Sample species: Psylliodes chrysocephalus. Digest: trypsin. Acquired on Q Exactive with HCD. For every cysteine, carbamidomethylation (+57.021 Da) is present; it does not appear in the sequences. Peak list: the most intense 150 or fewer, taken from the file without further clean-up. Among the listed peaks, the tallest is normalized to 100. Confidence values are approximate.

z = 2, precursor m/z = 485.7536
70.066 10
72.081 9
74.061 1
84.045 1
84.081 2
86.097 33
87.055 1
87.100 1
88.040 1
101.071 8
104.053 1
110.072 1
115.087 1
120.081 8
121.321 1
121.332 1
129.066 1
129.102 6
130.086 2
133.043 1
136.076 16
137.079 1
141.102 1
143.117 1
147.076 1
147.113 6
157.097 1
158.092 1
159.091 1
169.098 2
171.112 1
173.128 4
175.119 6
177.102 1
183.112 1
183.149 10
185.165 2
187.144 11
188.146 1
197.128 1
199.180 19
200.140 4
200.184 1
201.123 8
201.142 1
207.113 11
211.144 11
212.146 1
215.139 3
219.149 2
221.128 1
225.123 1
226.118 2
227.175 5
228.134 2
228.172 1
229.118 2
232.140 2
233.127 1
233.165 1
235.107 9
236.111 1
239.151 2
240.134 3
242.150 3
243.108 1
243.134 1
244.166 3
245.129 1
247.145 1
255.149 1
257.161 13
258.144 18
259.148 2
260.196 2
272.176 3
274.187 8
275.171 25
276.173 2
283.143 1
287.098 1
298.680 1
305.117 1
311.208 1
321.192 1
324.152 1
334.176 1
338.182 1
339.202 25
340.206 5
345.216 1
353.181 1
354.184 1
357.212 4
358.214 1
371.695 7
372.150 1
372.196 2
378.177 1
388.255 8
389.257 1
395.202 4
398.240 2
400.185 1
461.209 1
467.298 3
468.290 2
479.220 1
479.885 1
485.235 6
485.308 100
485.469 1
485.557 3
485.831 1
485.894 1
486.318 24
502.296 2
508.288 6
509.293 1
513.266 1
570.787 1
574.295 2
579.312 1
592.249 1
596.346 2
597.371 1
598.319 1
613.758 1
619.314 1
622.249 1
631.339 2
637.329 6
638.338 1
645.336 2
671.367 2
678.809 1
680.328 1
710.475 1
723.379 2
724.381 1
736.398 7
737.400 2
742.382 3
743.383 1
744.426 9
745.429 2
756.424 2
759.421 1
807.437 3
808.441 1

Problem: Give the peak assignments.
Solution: 175.119 is y(1) +R; 338.182 is y(2) +Y; 395.202 is y(3) +G; 508.288 is y(4) +I; 637.329 is y(5) +E; 736.398 is y(6) +V; 807.437 is y(7) +A; 235.107 is b(2) +YA; 334.176 is b(3) +V; 158.092 is y(1)-NH3; 378.177 is y(3)-NH3; 619.314 is y(5)-H2O; 207.113 is a(2); 72.081 is immonium V; 84.045 is immonium E-H2O; 86.097 is immonium L/I; 136.076 is immonium Y; 87.100 is immonium L/I+i; 137.079 is immonium Y+i; 236.111 is b(2)+i; 509.293 is y(4)+i; 638.338 is y(5)+i; 737.400 is y(6)+i; 808.441 is y(7)+i

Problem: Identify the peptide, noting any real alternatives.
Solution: YAVEIGYR
Estimated probability: 99%

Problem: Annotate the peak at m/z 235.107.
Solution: m/z 235.107 represents b(2), namely the first 2 residues (YA), charge 1+.

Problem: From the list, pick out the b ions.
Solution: b2 and b3.

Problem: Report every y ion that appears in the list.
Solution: y1, y2, y3, y4, y5, y6 and y7.

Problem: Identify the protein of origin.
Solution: NADP-dependent oxidoreductase domain-containing protein (PSYICH_LOCUS969, A0A9P0CES4), residues 37 to 44.